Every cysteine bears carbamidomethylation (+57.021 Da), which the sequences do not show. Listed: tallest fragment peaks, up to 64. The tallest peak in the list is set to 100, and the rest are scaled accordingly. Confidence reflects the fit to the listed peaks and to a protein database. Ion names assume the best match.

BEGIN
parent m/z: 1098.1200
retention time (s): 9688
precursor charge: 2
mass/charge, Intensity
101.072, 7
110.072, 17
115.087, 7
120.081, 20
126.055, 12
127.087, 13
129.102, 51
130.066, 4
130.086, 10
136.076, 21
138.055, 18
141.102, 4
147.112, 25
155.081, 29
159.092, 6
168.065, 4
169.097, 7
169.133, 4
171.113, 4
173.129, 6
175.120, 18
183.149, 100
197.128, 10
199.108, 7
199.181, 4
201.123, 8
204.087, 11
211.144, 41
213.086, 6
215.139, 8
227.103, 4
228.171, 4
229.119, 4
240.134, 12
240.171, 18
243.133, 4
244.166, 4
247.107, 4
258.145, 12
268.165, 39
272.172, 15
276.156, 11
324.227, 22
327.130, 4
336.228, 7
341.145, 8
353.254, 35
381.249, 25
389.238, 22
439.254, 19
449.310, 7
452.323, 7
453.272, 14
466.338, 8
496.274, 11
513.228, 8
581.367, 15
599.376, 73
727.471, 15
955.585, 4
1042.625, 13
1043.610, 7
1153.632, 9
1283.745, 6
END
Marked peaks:
| m/z | ion |
|---|---|
| 101.07 | imm. Q |
| 129.10 | y1-H2O |
| 130.09 | y1-NH3 |
| 147.11 | y1 |
| 171.11 | b2 |
| 240.17 | a3 |
| 258.15 | y2-H2O |
| 268.17 | b3 |
| 276.16 | y2 |
| 324.23 | int. PIL |
| 353.25 | a4 |
| 381.25 | b4 |
| 389.24 | y3 |
| 439.25 | int. PILD |
| 452.32 | int. KPIL |
| 453.27 | int. PILE |
| 581.37 | y5-H2O |
| 599.38 | y5 |
| 727.47 | y6 |
| 955.59 | y8 |
| 1042.63 | y9 |
| 1153.63 | y10-NH3 |
| 1283.75 | y11 |
Putative peptide: IGPILDNSTLQSEVKPILEK at M+1
Confidence: highly likely, 85%
Alternative assignments: another sequence or form (less likely, 15%)
Backbone bonds with an ion: 11 of 19
Protein: Serine/threonine-protein phosphatase 2A 65 kDa regulatory subunit A alpha isoform (PPP2R1A, P30153)
Measured neutral mass: 2194.225 Da (M+1 peak)
Order not shown by the fragments: I1-G2, L5-T9, L10-Q11, E13-V14, P16-I17

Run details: The origin of the sample is Homo sapiens. Cells fractionated into secreted, cytoplasmic and nuclear fractions; proteins digested for bottom-up data-dependent LC-MS/MS on a Q Exactive Orbitrap; MaxQuant label-free quantification. Sample conditions: material: primary fibroblasts; treatment: untreated control; extract: cytoplasmic fraction; method: LC-MS/MS data-dependent, Q Exactive, label-free. Cleavage enzyme: trypsin. For these spectra the fragmentation method was HCD.